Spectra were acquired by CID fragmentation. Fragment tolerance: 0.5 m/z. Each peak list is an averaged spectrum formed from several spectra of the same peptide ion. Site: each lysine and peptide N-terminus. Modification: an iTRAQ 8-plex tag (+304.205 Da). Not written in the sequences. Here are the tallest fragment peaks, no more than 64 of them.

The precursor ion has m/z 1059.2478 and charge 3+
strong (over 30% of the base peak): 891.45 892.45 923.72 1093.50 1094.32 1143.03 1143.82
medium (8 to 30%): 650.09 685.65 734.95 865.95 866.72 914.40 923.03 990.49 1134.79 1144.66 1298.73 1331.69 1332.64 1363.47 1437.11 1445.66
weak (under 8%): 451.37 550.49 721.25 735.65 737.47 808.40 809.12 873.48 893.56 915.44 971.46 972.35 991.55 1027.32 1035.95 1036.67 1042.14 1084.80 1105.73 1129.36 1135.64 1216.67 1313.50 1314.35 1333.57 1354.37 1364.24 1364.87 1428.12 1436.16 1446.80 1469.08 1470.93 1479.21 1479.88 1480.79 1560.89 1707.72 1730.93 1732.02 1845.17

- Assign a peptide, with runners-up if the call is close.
  KVYALDAVFDNPEDVPEDVK (very high, 99%)

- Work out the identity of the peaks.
  891.45	y5
1143.03	b15^2
1093.50	b14^2
892.45	y5 isotope
923.03	b11^2
865.95	b10^2
1363.47	b19^2
1331.69	y9
734.95	b8^2
990.49	y6
685.65	b7^2
650.09	b6^2
1332.64	y9 isotope
914.40	b11-H2O^2 or b11-NH3^2
1134.79	b15-NH3^2
1298.73	b6
1445.66	y10
451.37	y1
991.55	y6 isotope
1035.95	b13^2
1446.80	y10 isotope
1730.93	b10
737.47	b1
1732.02	b10 isotope
1216.67	y8-H2O
873.48	y5-H2O
1707.72	y12

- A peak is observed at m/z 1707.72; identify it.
  The m/z 1707.72 peak is y12, meaning the last 12 residues (FDNPEDVPEDVK), charge 1+.

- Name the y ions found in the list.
  y1, y5, y6, y9, y10 and y12.

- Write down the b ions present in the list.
  b1, b6, b7, b8, b10, b11, b13, b14, b15 and b19.

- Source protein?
  Enoyl-[acyl-carrier-protein] reductase [NADH], chloroplastic (MOD1, Q9SLA8), residues 160 to 179.